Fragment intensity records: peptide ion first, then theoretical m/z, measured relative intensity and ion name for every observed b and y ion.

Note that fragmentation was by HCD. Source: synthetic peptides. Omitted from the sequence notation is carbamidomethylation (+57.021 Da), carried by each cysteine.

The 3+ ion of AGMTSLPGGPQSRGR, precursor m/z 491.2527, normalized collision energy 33
129.07 2 b2+
175.12 2 y1+
232.14 1 y2+
260.11 2 b3+
302.17 1 y5++
350.70 1 y6++
361.15 2 b4+
379.21 2 y7++
407.72 4 y8++
456.24 100 y9++
475.27 1 y4+
512.79 16 y10++
556.30 41 y11++
603.33 1 y5+
606.83 54 y12++
658.32 1 b7+
672.35 7 y13++
700.38 1 y6+
700.86 9 y14++
757.41 1 y7+
814.43 1 y8+
869.42 1 b10+
911.48 3 y9+

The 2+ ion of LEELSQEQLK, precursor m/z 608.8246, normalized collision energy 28
147.11 38 y1+
243.13 100 b2+
260.20 11 y2+
366.70 4 y6++
372.18 57 b3+
388.26 7 y3+
485.26 15 b4+
517.30 15 y4+
645.36 12 y5+
732.39 78 y6+
845.47 48 y7+
974.52 86 y8+
1103.56 16 y9+

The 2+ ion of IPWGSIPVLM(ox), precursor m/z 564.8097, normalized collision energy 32
166.05 100 y1+
211.14 4 b2+
279.14 60 y2+
454.24 3 b4+
475.26 17 y4+
541.28 23 b5+
654.36 35 b6+
751.41 3 b7+
850.48 31 b8+
963.57 5 b9+

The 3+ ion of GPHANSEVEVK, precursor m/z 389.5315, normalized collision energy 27
147.11 31 y1+
155.08 3 b2+
237.65 11 y4++
239.11 2 b5++
246.18 65 y2+
282.63 6 b6++
292.14 7 b3+
345.69 3 y6++
347.15 8 b7++
363.18 12 b4+
375.22 35 y3+
461.21 3 b9++
474.29 100 y4+
477.22 20 b5+
506.76 2 y9++
555.28 1 y10++
564.25 27 b6+
603.33 15 y5+
690.37 5 y6+
693.30 20 b7+
792.36 3 b8+

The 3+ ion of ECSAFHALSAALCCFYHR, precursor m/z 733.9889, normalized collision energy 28
175.12 48 y1+
290.08 23 b2+
312.18 24 y2+
391.67 10 y5++
471.69 54 y6++
475.24 28 y3+
528.23 30 y7++
563.75 20 y8++
573.26 18 b11++
622.31 28 y4+
642.78 8 y10++
734.84 39 y12++
782.34 69 y5+
803.37 66 y13++
876.91 28 y14++
912.43 26 y15++
942.37 100 y6+
955.94 64 y16++
1055.45 43 y7+
1126.49 10 y8+
1145.50 31 b11+
1258.59 11 b12+
1284.56 11 y10+

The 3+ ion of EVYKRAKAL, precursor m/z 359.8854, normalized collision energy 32
132.10 100 y1+
203.14 20 y2+
343.74 25 y6++
402.27 76 y4+
425.27 84 y7++
438.26 22 b7++
473.78 68 b8++
474.80 13 y8++
558.37 17 y5+
686.47 29 y6+
849.53 11 y7+

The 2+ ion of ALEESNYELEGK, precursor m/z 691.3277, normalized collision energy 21
147.11 3 y1+
185.13 100 b2+
204.13 47 y2+
314.17 36 b3+
333.18 32 y3+
443.21 25 b4+
446.26 25 y4+
470.22 3 y8++
530.25 8 b5+
534.75 1 y9++
575.30 26 y5+
599.27 59 y10++
644.29 5 b6+
655.81 19 y11++
738.37 22 y6+
807.35 7 b7+
852.41 27 y7+
936.39 8 b8+
939.44 68 y8+
1049.48 8 b9+
1068.48 71 y9+
1178.52 12 b10+
1197.53 88 y10+
1235.54 2 b11+